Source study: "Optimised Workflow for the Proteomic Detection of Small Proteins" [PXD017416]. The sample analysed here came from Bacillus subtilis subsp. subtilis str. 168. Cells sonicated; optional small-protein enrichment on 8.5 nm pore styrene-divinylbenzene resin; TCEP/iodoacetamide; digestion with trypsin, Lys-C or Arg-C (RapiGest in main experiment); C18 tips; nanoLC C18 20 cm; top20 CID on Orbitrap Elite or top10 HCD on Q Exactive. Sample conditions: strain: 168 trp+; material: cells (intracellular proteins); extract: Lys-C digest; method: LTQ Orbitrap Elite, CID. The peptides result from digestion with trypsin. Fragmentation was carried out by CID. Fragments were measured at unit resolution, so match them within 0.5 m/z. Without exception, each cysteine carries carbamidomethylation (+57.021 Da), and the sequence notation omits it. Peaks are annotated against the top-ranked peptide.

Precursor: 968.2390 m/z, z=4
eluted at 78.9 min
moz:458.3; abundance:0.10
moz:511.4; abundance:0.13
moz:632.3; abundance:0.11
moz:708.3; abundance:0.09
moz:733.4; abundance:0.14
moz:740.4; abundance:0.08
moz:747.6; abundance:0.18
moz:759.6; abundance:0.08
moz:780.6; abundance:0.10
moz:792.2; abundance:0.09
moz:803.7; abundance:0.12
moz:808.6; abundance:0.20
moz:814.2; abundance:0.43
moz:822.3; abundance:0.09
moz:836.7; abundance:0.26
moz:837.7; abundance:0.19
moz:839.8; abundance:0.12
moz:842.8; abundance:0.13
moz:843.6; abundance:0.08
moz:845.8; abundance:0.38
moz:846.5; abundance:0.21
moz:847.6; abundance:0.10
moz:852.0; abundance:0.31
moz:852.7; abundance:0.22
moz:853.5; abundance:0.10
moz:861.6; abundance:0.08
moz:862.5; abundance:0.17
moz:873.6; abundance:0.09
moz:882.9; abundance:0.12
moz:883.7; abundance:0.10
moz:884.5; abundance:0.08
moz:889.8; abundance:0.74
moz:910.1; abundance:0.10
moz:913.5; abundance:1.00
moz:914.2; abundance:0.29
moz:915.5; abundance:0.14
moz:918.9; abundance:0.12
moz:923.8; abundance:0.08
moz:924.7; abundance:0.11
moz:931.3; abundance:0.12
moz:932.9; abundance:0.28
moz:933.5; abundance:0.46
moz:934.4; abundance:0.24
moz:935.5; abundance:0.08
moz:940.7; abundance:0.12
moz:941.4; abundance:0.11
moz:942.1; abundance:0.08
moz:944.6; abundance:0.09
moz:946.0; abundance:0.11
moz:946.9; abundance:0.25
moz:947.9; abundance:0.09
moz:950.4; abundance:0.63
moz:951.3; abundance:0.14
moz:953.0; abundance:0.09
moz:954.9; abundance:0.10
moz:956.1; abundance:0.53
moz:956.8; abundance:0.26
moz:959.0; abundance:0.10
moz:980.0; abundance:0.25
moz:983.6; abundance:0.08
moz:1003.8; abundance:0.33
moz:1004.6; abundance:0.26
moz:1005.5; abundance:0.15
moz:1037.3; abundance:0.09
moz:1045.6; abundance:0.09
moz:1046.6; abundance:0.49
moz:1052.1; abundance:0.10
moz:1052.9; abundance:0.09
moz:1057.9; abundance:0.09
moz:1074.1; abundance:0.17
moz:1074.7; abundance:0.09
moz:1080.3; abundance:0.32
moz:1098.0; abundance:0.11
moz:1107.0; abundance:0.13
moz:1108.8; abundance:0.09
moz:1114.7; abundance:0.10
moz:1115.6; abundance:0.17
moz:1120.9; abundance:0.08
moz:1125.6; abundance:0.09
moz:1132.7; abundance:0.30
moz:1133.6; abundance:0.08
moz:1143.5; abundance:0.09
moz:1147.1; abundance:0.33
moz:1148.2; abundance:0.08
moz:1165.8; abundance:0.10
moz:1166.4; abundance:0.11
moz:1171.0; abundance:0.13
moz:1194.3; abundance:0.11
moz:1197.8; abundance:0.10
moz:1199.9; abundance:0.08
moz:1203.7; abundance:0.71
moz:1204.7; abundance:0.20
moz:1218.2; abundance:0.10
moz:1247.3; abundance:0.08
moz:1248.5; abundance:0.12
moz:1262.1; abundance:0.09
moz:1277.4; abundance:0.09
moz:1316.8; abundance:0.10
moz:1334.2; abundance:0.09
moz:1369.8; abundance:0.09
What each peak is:
913.5 b26^3+
889.8 y25^3+ or b25^3+
1203.7 y12 or b12
956.1 b27^3+
1046.6 b30^3+
933.5 y9
814.2 b23^3+
1080.3 b31^3+
852.0 b24^3+
1132.7 y11
1004.6 y10
934.4 y9 13C
862.5 y8
1115.6 y11-17
1005.5 y10 13C
915.5 y9-18
946.0 b18^2+
1052.1 b20^2+
1316.8 y13
1277.4 b24^2+
1133.6 y11 13C
1120.9 b21^2+
861.6 a8
Rank 1: KDGQTEMVAVSGGFVEVRPDHVTILAQAAETAEGIDK at M+1
Reliability: 0.70
Also possible: KDGQ(+0.98)TEMVAVSGGFVEVRPDHVTILAQAAETAEGIDK [0.05]; KDGQTEMVAVSGGFVEVRPDHVTILAQ(+0.98)AAETAEGIDK [0.05]; something else [0.20]